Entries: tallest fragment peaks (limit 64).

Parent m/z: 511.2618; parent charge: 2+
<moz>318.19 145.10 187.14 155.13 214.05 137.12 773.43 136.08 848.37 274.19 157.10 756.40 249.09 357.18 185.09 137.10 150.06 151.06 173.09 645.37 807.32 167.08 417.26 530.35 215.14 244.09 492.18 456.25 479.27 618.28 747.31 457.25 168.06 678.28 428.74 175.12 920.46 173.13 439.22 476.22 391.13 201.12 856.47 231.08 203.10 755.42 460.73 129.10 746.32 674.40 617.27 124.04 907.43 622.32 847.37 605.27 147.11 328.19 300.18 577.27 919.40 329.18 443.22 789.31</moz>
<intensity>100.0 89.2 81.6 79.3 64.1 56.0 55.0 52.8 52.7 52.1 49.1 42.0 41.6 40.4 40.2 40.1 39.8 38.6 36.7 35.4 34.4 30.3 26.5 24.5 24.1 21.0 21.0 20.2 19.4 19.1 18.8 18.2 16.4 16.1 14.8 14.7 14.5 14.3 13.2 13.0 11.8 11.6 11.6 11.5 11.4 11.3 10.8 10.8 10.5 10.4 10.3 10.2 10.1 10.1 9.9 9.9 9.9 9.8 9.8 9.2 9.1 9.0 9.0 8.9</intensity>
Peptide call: TM(ox)QDIVYK(+8) (confident, 99%)
Modifications: oxidation on M2 and a heavy SILAC label on K8
Formula: C38[13C]6H72N8[15N]2O15S
Calculated monoisotopic mass: 1020.5041 Da
Source protein: Polycomb group RING finger protein 3 (PCGF3, Q3KNV8)
Residues: 73-80
Residues the ladder does not order: none
Ion assignments: 136.08: imm(Y) | 137.12: y1-H2O | 155.13: y1 | 185.09: b2-CH4SO | 231.08: b2-H2O | 249.09: b2 | 300.18: y2-H2O | 318.19: y2 | 328.19: internal DIV | 357.18: internal QDI | 391.13: internal M(ox)QD | 417.26: y3 | 456.25: internal QDIV | 460.73: y7^2 | 492.18: b4 | 530.35: y4 | 577.27: a5 | 605.27: b5 | 645.37: y5 | 755.42: y6-H2O | 756.40: y6-NH3 | 773.43: y6 | 856.47: y7-CH4SO | 920.46: y7

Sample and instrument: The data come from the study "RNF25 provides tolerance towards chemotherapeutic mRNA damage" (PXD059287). Derived from Homo sapiens. Digest: trypsin. These are HCD spectra acquired on Q Exactive Plus.